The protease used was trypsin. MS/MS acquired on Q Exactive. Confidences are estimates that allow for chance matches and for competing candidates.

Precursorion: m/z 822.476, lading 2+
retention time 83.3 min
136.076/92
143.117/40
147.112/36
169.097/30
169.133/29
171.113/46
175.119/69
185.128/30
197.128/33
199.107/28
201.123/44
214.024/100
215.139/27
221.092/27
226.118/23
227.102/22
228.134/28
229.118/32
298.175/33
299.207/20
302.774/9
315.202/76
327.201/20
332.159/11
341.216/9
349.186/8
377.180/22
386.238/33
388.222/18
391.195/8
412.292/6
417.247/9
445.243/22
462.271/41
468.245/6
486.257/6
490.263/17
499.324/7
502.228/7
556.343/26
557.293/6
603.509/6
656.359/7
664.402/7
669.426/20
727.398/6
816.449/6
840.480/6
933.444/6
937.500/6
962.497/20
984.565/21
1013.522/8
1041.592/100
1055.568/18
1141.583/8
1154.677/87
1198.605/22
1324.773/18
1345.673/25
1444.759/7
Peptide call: YGVGILGSEVIGLAPAK
How sure: 99%
Mods: none | Elemental formula: C76H126N18O22 | Matched intensity: 59% | Cleavages seen: 12 of 16 | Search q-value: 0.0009 | Observed mass: 1642.937 Da | Residues whose order the peaks leave open: Y1-G2, S8-V10, P15-A16
Annotated peaks: y1+ at 147.112, y3+ at 315.202, y4+ at 386.238, y5+ at 499.324, y6+ at 556.343, y7+ at 669.426, y10+ at 984.565, y11+ at 1041.592, y12+ at 1154.677, y14+ at 1324.773, b2+ at 221.092, b4+ at 377.180, b5+ at 490.263, y2-NH3+ at 201.123, y3-NH3+ at 298.175, a4+ at 349.186, a5+ at 462.271, GI-CO internal at 143.117, AP internal at 169.097, GI internal at 171.113, LA internal at 185.128, EV internal at 229.118, GVGI internal at 327.201, GILG internal at 341.216, immonium Y at 136.076